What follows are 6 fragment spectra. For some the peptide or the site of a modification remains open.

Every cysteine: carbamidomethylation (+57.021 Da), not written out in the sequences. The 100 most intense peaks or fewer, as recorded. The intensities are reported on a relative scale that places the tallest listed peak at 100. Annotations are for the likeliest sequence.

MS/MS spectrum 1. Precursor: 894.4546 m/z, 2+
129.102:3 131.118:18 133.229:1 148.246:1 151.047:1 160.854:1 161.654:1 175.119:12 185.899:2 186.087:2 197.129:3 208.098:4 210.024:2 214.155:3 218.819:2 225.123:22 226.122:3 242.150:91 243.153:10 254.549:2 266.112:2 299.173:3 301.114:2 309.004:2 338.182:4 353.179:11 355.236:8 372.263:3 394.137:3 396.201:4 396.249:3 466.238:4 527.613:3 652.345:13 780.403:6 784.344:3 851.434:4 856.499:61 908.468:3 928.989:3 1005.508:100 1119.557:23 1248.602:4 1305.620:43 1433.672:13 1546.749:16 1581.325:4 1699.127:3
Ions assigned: y1 at 175.119, y2 at 338.182, y3 at 466.238, y5 at 652.345, y6 at 780.403, y7 at 851.434, y8 at 908.468, y9 at 1005.508, y10 at 1119.557, y11 at 1248.602, y12 at 1305.620, y13 at 1433.672, y14 at 1546.749, b2 at 242.150, b3 at 355.236, b2-NH3 at 225.123, a2 at 214.155, internal QG at 186.087, internal IQG at 299.173, internal GEN at 301.114, b2 13C at 243.153
Peptide candidates:
1. LQIQGENPGAQSVQYR (99%)
Cleavages seen: 13 of 15 | Source protein: Putative mitochondrial transporter UCP3 (Ucp3, P56501) | Location: 41-56 | Taxon: Mus musculus

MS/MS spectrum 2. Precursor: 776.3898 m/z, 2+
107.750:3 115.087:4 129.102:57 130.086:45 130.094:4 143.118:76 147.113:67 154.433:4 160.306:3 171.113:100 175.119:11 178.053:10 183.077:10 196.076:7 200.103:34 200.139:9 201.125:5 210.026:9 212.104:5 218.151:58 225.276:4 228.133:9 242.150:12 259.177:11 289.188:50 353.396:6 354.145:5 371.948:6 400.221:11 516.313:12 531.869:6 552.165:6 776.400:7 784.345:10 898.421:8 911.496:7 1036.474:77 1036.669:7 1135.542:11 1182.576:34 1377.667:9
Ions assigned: -
Peptide candidates: none found

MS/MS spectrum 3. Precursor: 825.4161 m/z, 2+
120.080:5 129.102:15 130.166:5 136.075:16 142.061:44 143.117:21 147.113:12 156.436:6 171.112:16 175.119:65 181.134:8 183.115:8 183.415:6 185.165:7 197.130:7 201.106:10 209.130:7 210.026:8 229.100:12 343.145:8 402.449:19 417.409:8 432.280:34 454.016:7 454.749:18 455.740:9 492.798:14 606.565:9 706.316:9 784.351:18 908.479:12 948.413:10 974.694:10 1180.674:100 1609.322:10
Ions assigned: -
Peptide candidates: no peptide assigned

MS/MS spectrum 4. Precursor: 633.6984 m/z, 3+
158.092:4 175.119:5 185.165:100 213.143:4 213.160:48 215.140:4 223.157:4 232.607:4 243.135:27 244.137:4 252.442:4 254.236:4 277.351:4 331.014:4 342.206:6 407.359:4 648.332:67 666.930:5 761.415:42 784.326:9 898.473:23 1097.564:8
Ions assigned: -
Peptide candidates: no confident match

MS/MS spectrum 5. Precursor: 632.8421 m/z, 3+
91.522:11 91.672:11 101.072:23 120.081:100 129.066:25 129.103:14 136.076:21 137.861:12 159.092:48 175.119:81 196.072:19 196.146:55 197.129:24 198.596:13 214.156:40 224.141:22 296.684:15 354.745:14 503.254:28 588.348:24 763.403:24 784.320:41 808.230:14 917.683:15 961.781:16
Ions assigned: -
Peptide candidates: no confident match

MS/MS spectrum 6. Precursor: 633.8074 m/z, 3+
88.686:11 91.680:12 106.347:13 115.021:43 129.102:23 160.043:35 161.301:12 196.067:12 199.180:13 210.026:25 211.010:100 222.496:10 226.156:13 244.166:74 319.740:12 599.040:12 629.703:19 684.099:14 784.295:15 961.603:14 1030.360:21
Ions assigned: -
Peptide candidates: unknown

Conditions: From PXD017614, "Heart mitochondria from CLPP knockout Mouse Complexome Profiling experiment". Taxonomy: Mus musculus. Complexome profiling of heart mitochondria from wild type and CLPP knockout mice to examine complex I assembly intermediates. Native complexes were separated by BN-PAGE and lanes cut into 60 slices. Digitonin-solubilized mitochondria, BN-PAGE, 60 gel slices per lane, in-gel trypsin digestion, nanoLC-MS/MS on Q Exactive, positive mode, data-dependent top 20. Protease used: trypsin. These spectra were measured on Q Exactive. Multiply charged fragments may be listed at their singly charged m/z, since the data were charge-deconvoluted.